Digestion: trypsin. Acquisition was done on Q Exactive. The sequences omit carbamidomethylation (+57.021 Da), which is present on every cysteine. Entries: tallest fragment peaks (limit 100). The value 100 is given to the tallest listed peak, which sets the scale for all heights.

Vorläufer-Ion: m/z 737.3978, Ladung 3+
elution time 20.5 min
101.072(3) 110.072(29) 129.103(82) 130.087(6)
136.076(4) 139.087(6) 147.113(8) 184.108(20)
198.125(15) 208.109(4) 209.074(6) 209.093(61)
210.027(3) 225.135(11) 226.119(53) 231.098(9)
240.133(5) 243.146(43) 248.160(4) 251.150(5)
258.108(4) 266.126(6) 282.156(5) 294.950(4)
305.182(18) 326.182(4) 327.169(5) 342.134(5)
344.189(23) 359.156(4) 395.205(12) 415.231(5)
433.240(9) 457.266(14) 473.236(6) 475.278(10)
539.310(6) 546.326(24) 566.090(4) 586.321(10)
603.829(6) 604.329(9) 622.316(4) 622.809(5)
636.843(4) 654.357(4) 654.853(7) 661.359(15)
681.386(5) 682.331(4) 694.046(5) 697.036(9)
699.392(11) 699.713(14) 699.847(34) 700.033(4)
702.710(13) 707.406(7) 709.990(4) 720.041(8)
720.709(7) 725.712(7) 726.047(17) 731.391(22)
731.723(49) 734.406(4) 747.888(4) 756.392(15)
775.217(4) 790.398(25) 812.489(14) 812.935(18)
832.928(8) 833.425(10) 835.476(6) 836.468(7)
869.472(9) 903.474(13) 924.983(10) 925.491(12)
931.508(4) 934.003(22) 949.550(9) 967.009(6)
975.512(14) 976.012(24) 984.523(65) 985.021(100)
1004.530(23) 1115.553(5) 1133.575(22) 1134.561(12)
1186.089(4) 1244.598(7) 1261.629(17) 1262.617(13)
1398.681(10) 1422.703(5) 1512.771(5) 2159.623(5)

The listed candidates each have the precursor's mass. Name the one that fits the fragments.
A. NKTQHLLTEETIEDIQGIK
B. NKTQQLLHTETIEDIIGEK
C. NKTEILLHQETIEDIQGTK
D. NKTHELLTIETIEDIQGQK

NKTEILLHQETIEDIQGTK (C). The number of matched b and y ions is 6 for A, 5 for B, 29 for C and 6 for D.

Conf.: firm, 99%
Matched peaks: {"y1": 147.113, "y2": 248.160, "y3": 305.182, "y4": 433.240, "y5": 546.326, "y6": 661.359, "y7": 790.398, "y8": 903.474, "y9": 1004.530, "y10": 1133.575, "y11": 1261.629, "y12": 1398.681, "y12 2+": 699.847, "y13 2+": 756.392, "y14 2+": 812.935, "y15 2+": 869.472, "y16 2+": 934.003, "y17 2+": 984.523, "b2": 243.146, "b3": 344.189, "b4": 473.236, "b5": 586.321, "b7": 812.489, "b8": 949.550, "b8 2+": 475.278, "b9 2+": 539.310, "b10 2+": 603.829, "b11 2+": 654.357, "b14 2+": 832.928, "y1-H2O": 129.103, "y1-NH3": 130.087, "y4-H2O": 415.231, "y10-H2O": 1115.553, "y11-NH3": 1244.598, "y11-H2O 2+": 622.316, "y11-NH3 2+": 622.809, "y13-NH3 2+": 747.888, "y16-H2O 2+": 924.983, "y16-NH3 2+": 925.491, "y17-H2O 2+": 975.512, "y17-NH3 2+": 976.012, "b2-H2O": 225.135, "b2-NH3": 226.119, "b3-H2O": 326.182, "b3-NH3": 327.169, "b6-H2O": 681.386, "precursor-H2O 3+": 731.391, "precursor-NH3 3+": 731.723, "int TE": 231.098, "int LH": 251.150, "int QE": 258.108, "int HQ": 266.126, "int QET": 359.156, "int TEIL": 457.266, "immonium Q": 101.072, "immonium H": 110.072, "b10 2+ isotope": 604.329, "b14 2+ isotope": 833.425, "y17 2+ isotope": 985.021}